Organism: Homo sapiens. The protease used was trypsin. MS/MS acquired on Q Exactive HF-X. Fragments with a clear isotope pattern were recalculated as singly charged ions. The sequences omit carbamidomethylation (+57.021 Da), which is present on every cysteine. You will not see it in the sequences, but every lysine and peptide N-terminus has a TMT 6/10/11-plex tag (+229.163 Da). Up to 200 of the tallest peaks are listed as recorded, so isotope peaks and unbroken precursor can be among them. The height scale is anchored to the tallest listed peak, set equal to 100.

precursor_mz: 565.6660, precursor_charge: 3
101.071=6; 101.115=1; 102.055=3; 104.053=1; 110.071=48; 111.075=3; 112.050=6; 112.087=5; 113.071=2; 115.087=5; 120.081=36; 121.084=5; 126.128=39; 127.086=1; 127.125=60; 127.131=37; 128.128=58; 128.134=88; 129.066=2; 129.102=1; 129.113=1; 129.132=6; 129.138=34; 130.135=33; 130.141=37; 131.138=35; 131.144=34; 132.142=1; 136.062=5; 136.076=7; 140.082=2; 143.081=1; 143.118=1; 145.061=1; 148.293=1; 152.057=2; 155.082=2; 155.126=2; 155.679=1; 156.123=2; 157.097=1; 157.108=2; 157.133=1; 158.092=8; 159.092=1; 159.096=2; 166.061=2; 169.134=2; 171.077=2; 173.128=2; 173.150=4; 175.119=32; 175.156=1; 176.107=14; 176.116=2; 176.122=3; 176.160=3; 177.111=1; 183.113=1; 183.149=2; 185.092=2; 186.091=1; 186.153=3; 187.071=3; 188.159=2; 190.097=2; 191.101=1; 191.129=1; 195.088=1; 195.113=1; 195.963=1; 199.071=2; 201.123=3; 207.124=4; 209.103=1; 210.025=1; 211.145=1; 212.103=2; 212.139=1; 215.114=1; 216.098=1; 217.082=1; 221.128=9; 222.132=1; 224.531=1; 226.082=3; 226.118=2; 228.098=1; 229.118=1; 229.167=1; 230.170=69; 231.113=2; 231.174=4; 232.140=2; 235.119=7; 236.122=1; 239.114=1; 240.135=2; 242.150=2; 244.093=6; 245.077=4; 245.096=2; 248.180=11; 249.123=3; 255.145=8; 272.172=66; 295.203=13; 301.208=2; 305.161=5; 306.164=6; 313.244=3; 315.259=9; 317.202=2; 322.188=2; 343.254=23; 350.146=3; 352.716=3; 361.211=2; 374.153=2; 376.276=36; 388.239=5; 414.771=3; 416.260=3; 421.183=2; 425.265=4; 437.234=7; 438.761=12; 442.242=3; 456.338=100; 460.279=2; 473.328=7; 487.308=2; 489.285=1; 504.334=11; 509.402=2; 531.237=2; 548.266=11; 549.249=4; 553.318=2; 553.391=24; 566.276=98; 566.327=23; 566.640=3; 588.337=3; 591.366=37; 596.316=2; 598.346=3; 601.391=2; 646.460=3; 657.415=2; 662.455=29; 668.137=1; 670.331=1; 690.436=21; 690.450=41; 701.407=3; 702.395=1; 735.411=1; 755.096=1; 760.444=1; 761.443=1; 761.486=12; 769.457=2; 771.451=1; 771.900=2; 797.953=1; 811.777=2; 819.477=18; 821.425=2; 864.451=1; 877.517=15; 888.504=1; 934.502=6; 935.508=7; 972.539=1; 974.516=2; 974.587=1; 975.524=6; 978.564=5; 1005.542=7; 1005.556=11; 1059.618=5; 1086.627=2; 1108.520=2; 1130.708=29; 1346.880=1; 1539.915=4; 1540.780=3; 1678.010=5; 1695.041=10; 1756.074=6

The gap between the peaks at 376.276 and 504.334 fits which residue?
Gap 128.058: glutamine (Q), residue mass 128.059.

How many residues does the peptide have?
11 residues in total.

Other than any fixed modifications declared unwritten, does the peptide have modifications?
Yes, deamidation on N6.

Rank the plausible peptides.
LLPHAN(deam)EVSQK
Estimated probability: 99%
Runners-up: none

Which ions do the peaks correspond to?
* 376.276 = y1+
* 504.334 = y2+
* 591.366 = y3+
* 690.436 = y4+
* 819.477 = y5+
* 934.502 = y6+
* 1005.542 = y7+
* 343.254 = b1+
* 456.338 = b2+
* 553.391 = b3+
* 690.450 = b4+
* 761.486 = b5+
* 438.761 = b6++
* 1005.556 = b7+
* 487.308 = y2-NH3+
* 315.259 = a1+
* 662.455 = a4+
* 183.149 = int LP-CO
* 187.071 = int AN(deam)
* 201.123 = int EV-CO
* 207.124 = int PH-CO
* 209.103 = int HA
* 211.145 = int LP
* 216.098 = int SQ
* 217.082 = int N(deam)E-CO
* 229.118 = int EV
* 235.119 = int PH
* 245.077 = int N(deam)E
* 421.183 = int PHAN(deam)
* 101.071 = Imm-Q
* 102.055 = Imm-E
* 110.071 = Imm-H
* 230.170 = tag ion
* 126.128 = reporter
* 127.125 = reporter
* 127.131 = reporter
* 128.128 = reporter
* 128.134 = reporter
* 129.132 = reporter
* 129.138 = reporter
* 130.135 = reporter
* 130.141 = reporter
* 131.138 = reporter
* 131.144 = reporter
* 111.075 = Imm-H M+1
* 132.142 = reporter M+1
* 231.174 = tag ion M+1
* 236.122 = int PH M+1
* 935.508 = y6+ M+1

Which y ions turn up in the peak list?
y1, y2, y3, y4, y5, y6 and y7.

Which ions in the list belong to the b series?
b1, b2, b3, b4, b5, b6 and b7.

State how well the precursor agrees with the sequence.
The error is -0.4 ppm, given a calculated m/z of 565.6662.